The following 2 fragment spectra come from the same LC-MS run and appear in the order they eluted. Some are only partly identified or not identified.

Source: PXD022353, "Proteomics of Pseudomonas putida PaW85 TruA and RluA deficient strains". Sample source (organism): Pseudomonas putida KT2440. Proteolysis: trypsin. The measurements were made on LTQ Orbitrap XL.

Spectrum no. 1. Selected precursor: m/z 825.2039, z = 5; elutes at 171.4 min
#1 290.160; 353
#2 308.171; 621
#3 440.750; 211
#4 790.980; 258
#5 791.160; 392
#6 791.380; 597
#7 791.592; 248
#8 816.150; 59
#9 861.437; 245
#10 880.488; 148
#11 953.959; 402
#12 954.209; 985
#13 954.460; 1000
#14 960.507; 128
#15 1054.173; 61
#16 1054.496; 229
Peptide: GIHPDLIDVPKDEVKPEQFDERHADDDEPFSALAFK isolated at M+2
Probability: 0.60
Peaks accounted for: 290.160 [b3-H2O] | 308.171 [b3] | 440.750 [y8²⁺] | 861.437 [b8] | 880.488 [y8] | 960.507 [b9] | 1054.173 [y27³⁺]

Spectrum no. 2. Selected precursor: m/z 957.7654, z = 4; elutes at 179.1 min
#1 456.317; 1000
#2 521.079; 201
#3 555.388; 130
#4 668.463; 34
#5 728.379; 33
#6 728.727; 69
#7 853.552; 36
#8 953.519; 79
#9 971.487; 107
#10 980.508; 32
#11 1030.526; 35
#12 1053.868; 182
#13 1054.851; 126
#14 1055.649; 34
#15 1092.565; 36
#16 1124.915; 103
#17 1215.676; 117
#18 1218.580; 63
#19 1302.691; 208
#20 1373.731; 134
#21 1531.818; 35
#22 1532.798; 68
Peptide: GALKNIVHGINHGEISADDKIISAASC[Carbamidomethyl]TTNAIVPVLK isolated at M+1
Probability: 0.40
Also possible: GALKNIVHGINHGDITADDKIISAASC[Carbamidomethyl]TTNAIVPVLK isolated at M+1 0.40
Peaks accounted for, taking the likeliest candidate: 456.317 [y4] | 555.388 [y5] | 668.463 [y6] | 728.379 [b21³⁺] | 853.552 [y8] | 971.487 [b19²⁺] | 1053.868 [b31³⁺] | 1055.649 [y10] | 1215.676 [y11] | 1302.691 [y12] | 1373.731 [y13] | 1531.818 [y15]